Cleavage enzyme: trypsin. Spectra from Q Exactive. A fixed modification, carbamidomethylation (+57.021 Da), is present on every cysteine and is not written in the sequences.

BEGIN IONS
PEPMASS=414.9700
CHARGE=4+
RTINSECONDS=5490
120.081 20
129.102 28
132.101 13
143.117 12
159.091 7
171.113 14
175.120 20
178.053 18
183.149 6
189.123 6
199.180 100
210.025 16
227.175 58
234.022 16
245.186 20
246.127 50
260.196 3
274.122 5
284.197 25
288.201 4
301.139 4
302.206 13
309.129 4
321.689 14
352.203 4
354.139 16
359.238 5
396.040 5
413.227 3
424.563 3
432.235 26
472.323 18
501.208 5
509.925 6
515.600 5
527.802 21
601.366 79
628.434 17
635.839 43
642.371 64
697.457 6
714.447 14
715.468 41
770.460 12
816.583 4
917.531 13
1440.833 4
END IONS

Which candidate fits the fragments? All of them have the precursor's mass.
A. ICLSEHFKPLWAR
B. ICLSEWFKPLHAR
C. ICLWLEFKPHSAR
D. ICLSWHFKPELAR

Choice A, ICLSEHFKPLWAR.

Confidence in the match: 0.99
Fragment assignments:
120.081 → immonium F
159.091 → immonium W
175.120 → y(1)
246.127 → a(2)
274.122 → b(2)
321.689 → y(5)^2
352.203 → y(8)^3
354.139 → SEH internal
413.227 → HFK internal
432.235 → y(3)
501.208 → SEHF internal
527.802 → y(8)^2
635.839 → y(10)^2
642.371 → y(5)
770.460 → y(6)
917.531 → y(7)